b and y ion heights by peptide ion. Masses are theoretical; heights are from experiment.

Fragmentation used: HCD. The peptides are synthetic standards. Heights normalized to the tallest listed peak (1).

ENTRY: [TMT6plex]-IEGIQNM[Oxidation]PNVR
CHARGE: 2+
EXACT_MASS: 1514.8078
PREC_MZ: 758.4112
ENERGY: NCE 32
| Product m/z | Abundance | label |
| :-: | :-: | :-: |
| 175.119 | 0.78 | y1 |
| 274.187 | 0.12 | y2 |
| 343.254 | 0.98 | b1 |
| 388.230 | 0.02 | y3 |
| 472.297 | 1.00 | b2 |
| 485.283 | 0.56 | y4 |
| 529.318 | 0.43 | b3 |
| 632.318 | 0.06 | y5 |
| 642.402 | 0.68 | b4 |
| 746.361 | 0.09 | y6 |
| 770.461 | 0.67 | b5 |
| 874.420 | 0.14 | y7 |
| 884.504 | 0.88 | b6 |
| 1031.539 | 0.32 | b7 |
| 1044.526 | 0.25 | y9 |
| 1173.568 | 0.33 | y10 |
| 1242.635 | 0.06 | b9 |
| 1341.703 | 0.09 | b10 |

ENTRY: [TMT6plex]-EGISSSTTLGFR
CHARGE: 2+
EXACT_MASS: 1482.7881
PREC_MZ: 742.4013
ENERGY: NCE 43
| Product m/z | Abundance | label |
| :-: | :-: | :-: |
| 175.119 | 1.00 | y1 |
| 322.187 | 0.10 | y2 |
| 359.213 | 0.70 | b1 |
| 379.209 | 0.23 | y3 |
| 416.234 | 0.75 | b2 |
| 492.293 | 0.21 | y4 |
| 529.318 | 0.43 | b3 |
| 593.341 | 0.12 | y5 |
| 616.350 | 0.27 | b4 |
| 694.388 | 0.10 | y6 |
| 703.382 | 0.28 | b5 |
| 781.420 | 0.07 | y7 |
| 790.414 | 0.32 | b6 |
| 868.452 | 0.14 | y8 |
| 891.462 | 0.26 | b7 |
| 955.484 | 0.24 | y9 |
| 992.510 | 0.20 | b8 |
| 1068.568 | 0.06 | y10 |
| 1105.594 | 0.05 | b9 |
| 1125.590 | 0.33 | y11 |
| 1162.615 | 0.08 | b10 |
| 1309.684 | 0.11 | b11 |

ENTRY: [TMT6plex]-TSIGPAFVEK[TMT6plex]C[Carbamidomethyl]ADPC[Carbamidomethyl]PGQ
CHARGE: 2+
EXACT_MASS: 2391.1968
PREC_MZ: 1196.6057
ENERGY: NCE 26
| Product m/z | Abundance | label |
| :-: | :-: | :-: |
| 301.151 | 0.15 | y3 |
| 331.218 | 0.04 | b1 |
| 418.250 | 0.03 | b2 |
| 461.181 | 0.03 | y4 |
| 531.334 | 0.13 | b3 |
| 558.234 | 0.40 | y5 |
| 588.355 | 0.06 | b4 |
| 673.261 | 0.03 | y6 |
| 824.960 | 0.02 | b11 2+ |
| 860.479 | 0.03 | b12 2+ |
| 903.514 | 0.02 | b7 |
| 917.992 | 1.00 | b13 2+ |
| 1002.582 | 0.02 | b8 |
| 1046.534 | 0.22 | b15 2+ |
| 1123.571 | 0.06 | b17 2+ |
| 1131.625 | 0.04 | b9 |
| 1261.587 | 0.02 | y9 |
| 1390.629 | 0.02 | y10 |
| 1834.977 | 0.06 | b13 |

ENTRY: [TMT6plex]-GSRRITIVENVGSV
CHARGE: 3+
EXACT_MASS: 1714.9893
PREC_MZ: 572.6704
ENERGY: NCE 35
| Product m/z | Abundance | label |
| :-: | :-: | :-: |
| 118.086 | 0.16 | y1 |
| 205.118 | 0.24 | y2 |
| 262.140 | 0.04 | y3 |
| 507.324 | 0.01 | b7 2+ |
| 556.859 | 0.05 | b8 2+ |
| 621.380 | 0.23 | b9 2+ |
| 678.401 | 1.00 | b10 2+ |
| 727.936 | 0.14 | b11 2+ |
| 756.446 | 0.39 | b12 2+ |
| 799.962 | 0.07 | b13 2+ |

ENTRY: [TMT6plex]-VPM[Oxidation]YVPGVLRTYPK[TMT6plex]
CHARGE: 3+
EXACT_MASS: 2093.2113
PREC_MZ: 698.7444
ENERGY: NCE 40
| Product m/z | Abundance | label |
| :-: | :-: | :-: |
| 237.168 | 0.02 | y2 2+ |
| 329.239 | 1.00 | b1 |
| 376.276 | 0.14 | y1 |
| 426.291 | 0.02 | b2 |
| 447.274 | 0.01 | y5 2+ |
| 473.328 | 0.49 | y2 |
| 503.816 | 0.02 | y6 2+ |
| 573.327 | 0.07 | b3 |
| 581.861 | 0.02 | y8 2+ |
| 630.387 | 0.37 | y9 2+ |
| 636.392 | 0.10 | y3 |
| 679.922 | 0.08 | y10 2+ |
| 736.390 | 0.07 | b4 |
| 737.440 | 0.13 | y4 |
| 761.453 | 0.13 | y11 2+ |
| 835.459 | 0.05 | b5 |
| 883.497 | 0.06 | y13 2+ |
| 893.541 | 0.02 | y5 |
| 1006.625 | 0.03 | y6 |
| 1162.715 | 0.04 | y8 |
| 1201.685 | 0.04 | b9 |
| 1259.767 | 0.55 | y9 |
| 1358.836 | 0.05 | y10 |
| 1521.899 | 0.04 | y11 |